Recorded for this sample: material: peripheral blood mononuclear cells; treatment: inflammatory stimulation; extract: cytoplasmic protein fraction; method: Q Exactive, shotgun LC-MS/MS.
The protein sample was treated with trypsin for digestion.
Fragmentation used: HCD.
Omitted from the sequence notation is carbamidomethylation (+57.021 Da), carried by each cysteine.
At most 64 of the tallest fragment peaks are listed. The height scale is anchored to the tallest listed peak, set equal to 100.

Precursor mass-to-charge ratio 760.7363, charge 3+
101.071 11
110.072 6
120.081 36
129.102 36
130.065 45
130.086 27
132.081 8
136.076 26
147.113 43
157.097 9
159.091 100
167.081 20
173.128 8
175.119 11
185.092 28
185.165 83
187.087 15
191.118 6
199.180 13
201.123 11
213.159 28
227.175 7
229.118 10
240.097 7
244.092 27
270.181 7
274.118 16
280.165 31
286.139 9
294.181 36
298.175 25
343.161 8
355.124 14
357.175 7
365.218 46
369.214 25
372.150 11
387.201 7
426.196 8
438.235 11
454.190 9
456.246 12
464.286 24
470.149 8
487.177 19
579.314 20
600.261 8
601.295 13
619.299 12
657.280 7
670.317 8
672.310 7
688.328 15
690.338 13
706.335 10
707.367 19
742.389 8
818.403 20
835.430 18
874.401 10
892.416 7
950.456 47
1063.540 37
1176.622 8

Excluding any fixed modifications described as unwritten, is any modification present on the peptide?
Nope.

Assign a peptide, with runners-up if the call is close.
VLPSIASYSWLLDQQDVAFK
Confidence in the match: firm, 99%
Lower-ranked matches: none in contention

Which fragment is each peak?
101.07 → imm Q
120.08 → imm F
129.10 → y_1-H2O
130.09 → y_1-NH3
136.08 → imm Y
147.11 → y_1
157.10 → int PS-CO
159.09 → imm W
167.08 → int PS-H2O
173.13 → int SI-CO
185.09 → int PS
185.17 → a_2
199.18 → int LL-CO
201.12 → int SI
213.16 → b_2
227.18 → int LL
229.12 → int LD
244.09 → int DQ
274.12 → int SW
280.17 → int LPS-H2O
286.14 → int DVA
294.18 → y_2
298.18 → int LPS
343.16 → int QDV
357.18 → int LDQ
365.22 → y_3
369.21 → int PSIA
372.15 → int DQQ
387.20 → int SWL
456.25 → int PSIAS
464.29 → y_4
487.18 → int DQQD
579.31 → y_5
690.34 → y_6-NH3
707.37 → y_6
818.40 → y_7-NH3
835.43 → y_7
950.46 → y_8
1063.54 → y_9
1176.62 → y_10

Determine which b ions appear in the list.
b2.

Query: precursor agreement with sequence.
Taking 760.7352 as the calculated m/z, the error equals +1.4 ppm.

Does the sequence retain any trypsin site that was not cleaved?
None.